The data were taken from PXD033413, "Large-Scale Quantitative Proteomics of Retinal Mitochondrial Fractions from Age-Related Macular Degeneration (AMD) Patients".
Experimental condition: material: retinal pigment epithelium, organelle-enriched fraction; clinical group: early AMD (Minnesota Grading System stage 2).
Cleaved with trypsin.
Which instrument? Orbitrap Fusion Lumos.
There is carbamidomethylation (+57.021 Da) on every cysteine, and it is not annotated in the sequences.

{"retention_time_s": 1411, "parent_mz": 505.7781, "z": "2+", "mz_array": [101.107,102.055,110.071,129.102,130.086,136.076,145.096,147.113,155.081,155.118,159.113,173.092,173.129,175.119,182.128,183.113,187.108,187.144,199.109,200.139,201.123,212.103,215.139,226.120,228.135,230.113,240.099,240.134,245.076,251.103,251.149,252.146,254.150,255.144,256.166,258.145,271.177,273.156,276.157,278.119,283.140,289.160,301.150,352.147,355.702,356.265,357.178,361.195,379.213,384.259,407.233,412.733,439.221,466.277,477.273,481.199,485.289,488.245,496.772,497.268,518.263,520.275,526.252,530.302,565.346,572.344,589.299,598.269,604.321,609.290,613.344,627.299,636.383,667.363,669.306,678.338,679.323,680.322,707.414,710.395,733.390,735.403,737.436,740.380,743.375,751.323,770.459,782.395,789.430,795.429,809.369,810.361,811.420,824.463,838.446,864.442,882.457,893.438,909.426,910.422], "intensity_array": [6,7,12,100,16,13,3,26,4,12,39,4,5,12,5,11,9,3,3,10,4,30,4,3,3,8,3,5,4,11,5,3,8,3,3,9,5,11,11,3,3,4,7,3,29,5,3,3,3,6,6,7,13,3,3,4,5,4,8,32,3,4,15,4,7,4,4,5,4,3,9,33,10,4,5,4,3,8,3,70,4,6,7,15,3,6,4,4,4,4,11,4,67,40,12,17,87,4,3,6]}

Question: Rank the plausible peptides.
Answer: KAAITSYEK
Assignment confidence: confident
Alternatives: none in contention

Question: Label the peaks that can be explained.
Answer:
147.11,y(1)+
276.16,y(2)+
439.22,y(3)+
526.25,y(4)+
627.30,y(5)+
740.38,y(6)+
811.42,y(7)+
882.46,y(8)+
200.14,b(2)+
271.18,b(3)+
384.26,b(4)+
572.34,b(6)+
735.40,b(7)+
864.44,b(8)+
129.10,y(1)-H2O+
130.09,y(1)-NH3+
258.15,y(2)-H2O+
609.29,y(5)-H2O+
182.13,b(2)-H2O+
183.11,b(2)-NH3+
254.15,b(3)-NH3+
101.11,a(1)+
356.27,a(4)+
496.77,parent-H2O++
497.27,parent-NH3++
256.17,int. AAI
352.15,int. TSY
102.06,imm E
136.08,imm Y
Another precursor seems to contribute: ATGAPGAGPGVR, 2+, precursor 505.77. Ions: b(2)+ 173.09, y(1)+ 175.12, b(3)+ 230.11, b(4)+ 301.15, y(7)+ 613.34, y(8)+ 710.40